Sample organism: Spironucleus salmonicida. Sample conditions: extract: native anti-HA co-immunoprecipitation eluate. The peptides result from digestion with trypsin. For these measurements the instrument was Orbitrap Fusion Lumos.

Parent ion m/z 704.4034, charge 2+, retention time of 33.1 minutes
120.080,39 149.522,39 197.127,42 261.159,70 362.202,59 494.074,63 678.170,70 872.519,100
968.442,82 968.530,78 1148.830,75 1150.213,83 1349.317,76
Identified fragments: 362.202 -> y3+ +SQK | 872.519 -> y8+ | 261.159 -> b2+ +FL | 120.080 -> immonium F
Best hit: FLFQNIALVSQK, 90%
Precursor error: +0.0 ppm
Bonds covered: 3 of 11
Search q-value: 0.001
From protein: Eukaryotic translation initiation factor 5 (SS50377_15715, V6LIJ4)
Neutral mass: 1406.792 Da
Residues the ladder does not order: F1-L2, F3-Q4, N5-V9, S10-K12